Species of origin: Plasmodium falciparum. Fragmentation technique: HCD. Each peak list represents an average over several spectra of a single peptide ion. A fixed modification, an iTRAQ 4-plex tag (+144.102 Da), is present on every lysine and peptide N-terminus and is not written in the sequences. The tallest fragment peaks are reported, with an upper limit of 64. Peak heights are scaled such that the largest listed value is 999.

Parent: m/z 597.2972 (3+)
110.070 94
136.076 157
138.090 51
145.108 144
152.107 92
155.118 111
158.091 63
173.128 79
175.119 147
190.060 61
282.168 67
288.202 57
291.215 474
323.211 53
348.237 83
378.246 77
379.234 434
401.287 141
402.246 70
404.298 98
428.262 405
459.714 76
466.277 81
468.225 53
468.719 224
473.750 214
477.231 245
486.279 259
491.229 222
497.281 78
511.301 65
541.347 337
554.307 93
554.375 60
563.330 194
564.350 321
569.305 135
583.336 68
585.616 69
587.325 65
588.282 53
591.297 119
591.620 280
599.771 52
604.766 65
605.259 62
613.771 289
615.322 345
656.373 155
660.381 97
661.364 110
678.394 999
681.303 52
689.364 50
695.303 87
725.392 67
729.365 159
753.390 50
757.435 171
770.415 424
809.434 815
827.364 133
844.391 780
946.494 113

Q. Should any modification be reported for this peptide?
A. None.

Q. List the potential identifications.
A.
- LNNENDHMNYLIR (0.99)

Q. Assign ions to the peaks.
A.
| m/z | ion |
|---|---|
| 110.070 | imm(H) |
| 136.076 | imm(Y) |
| 145.108 | intact tag |
| 158.091 | y1-NH3 |
| 175.119 | y1 |
| 288.202 | y2 |
| 401.287 | y3 |
| 473.750 | y7 2+ |
| 486.279 | b3 |
| 491.229 | b7 2+ |
| 564.350 | y4 |
| 587.325 | a4 |
| 588.282 | y9 2+ |
| 591.297 | p-H2O 3+ |
| 591.620 | p-NH3 3+ |
| 604.766 | b9-H2O 2+ |
| 605.259 | b9-NH3 2+ |
| 613.771 | b9 2+ |
| 615.322 | b4 |
| 661.364 | y5-NH3 |
| 678.394 | y5 |
| 695.303 | b10 2+ |
| 729.365 | b5 |
| 809.434 | y6 |
| 827.364 | b6-NH3 |
| 844.391 | b6 |
| 946.494 | y7 |

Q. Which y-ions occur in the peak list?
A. y1, y2, y3, y4, y5, y6, y7 and y9.